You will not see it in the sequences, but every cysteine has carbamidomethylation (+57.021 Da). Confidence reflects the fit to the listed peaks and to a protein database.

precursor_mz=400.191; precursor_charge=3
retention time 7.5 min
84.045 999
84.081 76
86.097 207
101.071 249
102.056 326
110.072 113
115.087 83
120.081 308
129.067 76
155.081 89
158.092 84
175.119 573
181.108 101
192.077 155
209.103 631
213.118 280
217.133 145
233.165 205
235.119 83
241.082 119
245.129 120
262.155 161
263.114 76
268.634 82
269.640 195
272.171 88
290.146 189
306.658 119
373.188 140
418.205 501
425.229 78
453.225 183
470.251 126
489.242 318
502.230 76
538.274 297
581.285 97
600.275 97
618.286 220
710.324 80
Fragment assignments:
84.045 → imm(E-H2O)
209.103 → b2
175.119 → y1
418.205 → y3
102.056 → imm(E)
489.242 → y4
120.081 → imm(F)
101.071 → imm(Q)
618.286 → y5
290.146 → y2
453.225 → b4
217.133 → internal PF-CO
373.188 → internal PFQ
245.129 → internal PF
110.072 → imm(H)
181.108 → a2
581.285 → b5
600.275 → y5-H2O
158.092 → y1-NH3
235.119 → internal HP
710.324 → b6
425.229 → a4
502.230 → internal PFQE
Shortlist:
- AHPFQEAQDR | high, 99%
PTMs: none
Elemental formula: C51H75N17O17
Theoretical neutral mass: 1197.5527 Da
Share of listed intensity explained: 70%
Observed mass: 1197.551 Da

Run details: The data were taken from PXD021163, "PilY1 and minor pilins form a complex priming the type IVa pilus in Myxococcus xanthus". Sampled organism(s): Myxococcus xanthus DK 1622. The sample: strain: DK1622 derivative. The protease here was trypsin. Tandem mass spectra were obtained on Q Exactive.